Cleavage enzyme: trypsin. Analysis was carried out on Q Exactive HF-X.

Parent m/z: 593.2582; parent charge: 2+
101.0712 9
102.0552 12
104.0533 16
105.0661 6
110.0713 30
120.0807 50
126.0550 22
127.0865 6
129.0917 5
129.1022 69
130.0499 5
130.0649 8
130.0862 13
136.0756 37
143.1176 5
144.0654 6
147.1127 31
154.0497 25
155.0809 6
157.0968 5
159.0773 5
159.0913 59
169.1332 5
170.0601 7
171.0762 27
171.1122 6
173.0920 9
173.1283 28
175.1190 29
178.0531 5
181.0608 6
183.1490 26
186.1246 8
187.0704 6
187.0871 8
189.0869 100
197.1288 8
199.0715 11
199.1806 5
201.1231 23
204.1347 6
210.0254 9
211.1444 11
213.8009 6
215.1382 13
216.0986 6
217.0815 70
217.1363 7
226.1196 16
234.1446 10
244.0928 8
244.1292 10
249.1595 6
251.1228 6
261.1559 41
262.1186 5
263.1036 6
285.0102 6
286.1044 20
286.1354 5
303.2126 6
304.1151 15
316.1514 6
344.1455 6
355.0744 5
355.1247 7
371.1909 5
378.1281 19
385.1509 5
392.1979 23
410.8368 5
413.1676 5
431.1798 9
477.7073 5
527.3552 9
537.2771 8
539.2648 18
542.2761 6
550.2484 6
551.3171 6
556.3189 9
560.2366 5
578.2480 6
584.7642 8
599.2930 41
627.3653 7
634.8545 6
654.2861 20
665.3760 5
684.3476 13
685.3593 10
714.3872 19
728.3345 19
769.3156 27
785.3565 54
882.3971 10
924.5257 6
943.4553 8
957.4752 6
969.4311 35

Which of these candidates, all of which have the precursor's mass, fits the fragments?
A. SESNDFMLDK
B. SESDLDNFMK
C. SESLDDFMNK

Candidate C: SESLDDFMNK. Matched b and y ions by option: 5 for A, 7 for B and 10 for C.

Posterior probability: 99%
Peaks accounted for: 102.0552: imm(E) | 104.0533: imm(M) | 120.0807: imm(F) | 129.1022: y1-H2O | 130.0862: y1-NH3 | 147.1127: y1 | 189.0869: a2 | 199.0715: b2-H2O | 217.0815: b2 | 244.1292: y2-NH3 | 261.1559: y2 | 286.1044: b3-H2O | 304.1151: b3 | 316.1514: internal SLD | 344.1455: internal LDD | 378.1281: internal DDF | 392.1979: y3 | 431.1798: internal SLDD | 539.2648: y4 | 654.2861: y5 | 769.3156: y6 | 882.3971: y7 | 969.4311: y8